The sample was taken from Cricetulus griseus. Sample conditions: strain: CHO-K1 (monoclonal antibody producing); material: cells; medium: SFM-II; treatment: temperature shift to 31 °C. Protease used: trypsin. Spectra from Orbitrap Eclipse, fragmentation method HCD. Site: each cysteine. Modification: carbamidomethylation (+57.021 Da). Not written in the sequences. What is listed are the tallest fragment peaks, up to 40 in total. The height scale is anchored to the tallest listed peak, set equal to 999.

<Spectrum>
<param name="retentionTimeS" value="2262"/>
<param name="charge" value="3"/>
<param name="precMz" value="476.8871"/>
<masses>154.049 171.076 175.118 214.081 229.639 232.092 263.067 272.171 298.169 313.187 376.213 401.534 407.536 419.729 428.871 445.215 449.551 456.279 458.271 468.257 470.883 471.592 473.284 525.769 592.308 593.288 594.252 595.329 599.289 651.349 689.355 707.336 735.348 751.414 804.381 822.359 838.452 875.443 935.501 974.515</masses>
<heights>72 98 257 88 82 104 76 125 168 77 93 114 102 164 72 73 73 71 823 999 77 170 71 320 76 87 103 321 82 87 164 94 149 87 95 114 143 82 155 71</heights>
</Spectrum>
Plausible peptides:
* SGSM[+15.9949]DPSGVHPSVR, probability 0.99
Modified residues: oxidation on M4; Elemental formula: C57H93N19O22S; Precursor error: -4.8 ppm; Bond coverage: 9 of 13; Protein match: KH domain-containing, RNA-binding, signal transduction-associated protein 1 (Khdrbs1, G3H953)
Peak assignments: 175.118: y1, 458.271: y4, 229.639: y4++, 595.329: y5, 298.169: y5++, 751.414: y7, 376.213: y7++, 838.452: y8, 419.729: y8++, 935.501: y9, 468.257: y9++, 525.769: y10++, 599.289: y11++, 428.871: y12+++, 232.092: b3, 214.081: b3-H2O, 470.883: precursor-H2O+++, 263.067: int. M[+15.9949]D